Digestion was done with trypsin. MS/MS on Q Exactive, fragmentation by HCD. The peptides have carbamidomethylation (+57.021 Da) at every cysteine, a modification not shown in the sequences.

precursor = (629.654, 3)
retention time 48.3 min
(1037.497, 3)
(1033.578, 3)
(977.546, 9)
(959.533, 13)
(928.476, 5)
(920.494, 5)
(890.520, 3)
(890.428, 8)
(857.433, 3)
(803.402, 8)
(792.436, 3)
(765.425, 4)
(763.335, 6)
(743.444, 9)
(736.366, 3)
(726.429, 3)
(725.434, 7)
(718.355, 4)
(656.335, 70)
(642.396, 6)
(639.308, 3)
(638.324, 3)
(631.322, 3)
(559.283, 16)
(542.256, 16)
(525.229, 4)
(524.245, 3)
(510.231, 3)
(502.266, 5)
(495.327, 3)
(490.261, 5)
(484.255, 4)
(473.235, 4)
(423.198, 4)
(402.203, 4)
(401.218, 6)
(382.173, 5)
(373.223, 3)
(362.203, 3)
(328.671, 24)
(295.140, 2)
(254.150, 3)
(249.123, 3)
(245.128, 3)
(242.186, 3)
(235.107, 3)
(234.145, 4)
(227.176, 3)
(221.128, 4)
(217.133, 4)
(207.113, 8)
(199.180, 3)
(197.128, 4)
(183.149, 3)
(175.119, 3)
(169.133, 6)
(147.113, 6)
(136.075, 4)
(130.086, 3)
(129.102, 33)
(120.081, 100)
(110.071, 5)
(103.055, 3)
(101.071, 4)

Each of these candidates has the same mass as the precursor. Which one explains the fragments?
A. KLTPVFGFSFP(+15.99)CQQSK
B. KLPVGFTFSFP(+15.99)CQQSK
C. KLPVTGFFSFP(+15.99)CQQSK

B

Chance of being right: 0.90
Explained peaks:
101.071	imm(Q)
120.081	imm(F)
129.102	y1-H2O
130.086	y1-NH3
147.113	y1
234.145	y2
242.186	b2
254.150	int. PVG
362.203	y3
382.173	y6++
401.218	int. PVGF
473.235	y4-NH3
490.261	y4
495.327	b5
502.266	int. PVGFT
642.396	b6
725.434	b7-H2O
743.444	b7
763.335	y6
890.520	b8
959.533	b9-H2O
977.546	b9